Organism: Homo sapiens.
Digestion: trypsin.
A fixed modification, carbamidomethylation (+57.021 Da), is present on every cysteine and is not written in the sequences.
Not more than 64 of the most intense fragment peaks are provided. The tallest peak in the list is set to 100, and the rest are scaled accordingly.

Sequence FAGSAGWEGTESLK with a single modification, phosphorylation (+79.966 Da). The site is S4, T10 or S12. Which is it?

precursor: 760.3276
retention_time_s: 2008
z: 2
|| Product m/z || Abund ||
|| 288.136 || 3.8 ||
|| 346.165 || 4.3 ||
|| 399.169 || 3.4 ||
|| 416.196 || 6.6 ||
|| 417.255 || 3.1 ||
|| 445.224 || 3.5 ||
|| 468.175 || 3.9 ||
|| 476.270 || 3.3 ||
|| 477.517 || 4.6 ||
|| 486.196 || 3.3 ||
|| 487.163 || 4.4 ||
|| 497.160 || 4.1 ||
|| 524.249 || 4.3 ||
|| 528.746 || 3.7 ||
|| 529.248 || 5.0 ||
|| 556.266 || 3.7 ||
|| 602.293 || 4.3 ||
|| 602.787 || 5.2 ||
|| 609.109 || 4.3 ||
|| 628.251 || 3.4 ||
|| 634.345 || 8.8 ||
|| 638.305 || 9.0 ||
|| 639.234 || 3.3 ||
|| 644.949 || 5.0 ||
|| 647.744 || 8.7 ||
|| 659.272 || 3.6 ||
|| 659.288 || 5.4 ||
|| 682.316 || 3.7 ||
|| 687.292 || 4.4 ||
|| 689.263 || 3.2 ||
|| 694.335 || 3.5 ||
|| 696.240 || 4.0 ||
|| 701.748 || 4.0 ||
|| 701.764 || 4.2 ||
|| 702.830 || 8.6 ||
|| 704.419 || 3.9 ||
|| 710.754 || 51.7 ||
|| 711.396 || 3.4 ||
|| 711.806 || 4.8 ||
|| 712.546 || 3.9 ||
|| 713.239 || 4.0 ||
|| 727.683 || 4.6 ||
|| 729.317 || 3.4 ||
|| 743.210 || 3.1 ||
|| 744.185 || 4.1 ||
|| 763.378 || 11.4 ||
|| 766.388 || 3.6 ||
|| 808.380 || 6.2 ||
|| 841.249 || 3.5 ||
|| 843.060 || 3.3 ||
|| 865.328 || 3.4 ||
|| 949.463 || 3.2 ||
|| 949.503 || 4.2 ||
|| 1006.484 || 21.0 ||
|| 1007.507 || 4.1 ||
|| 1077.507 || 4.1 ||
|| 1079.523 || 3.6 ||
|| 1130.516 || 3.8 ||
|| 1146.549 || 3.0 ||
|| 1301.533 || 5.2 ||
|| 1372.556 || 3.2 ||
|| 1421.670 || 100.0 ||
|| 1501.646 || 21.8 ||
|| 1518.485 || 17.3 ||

Ion(s) y6 at 634.345, y7 at 763.378 and y9 at 1006.484: match for S4, no match for T10. When tested against y6 at 634.345, y7 at 763.378 and y9 at 1006.484, the placement at S4 holds and the placement at S12 does not. The site is S4, that is, FAGS[+79.9663]AGWEGTESLK.

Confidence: firm, 99%
Ions assigned: 416.196 b5-H3PO4, 476.270 y4, 602.293 y12-H3PO4^2+, 634.345 y6, 659.288 b7-H3PO4, 763.378 y7, 949.463 y8, 1006.484 y9, 1077.507 y10, 1146.549 y11-H3PO4, 1301.533 y12, 1372.556 y13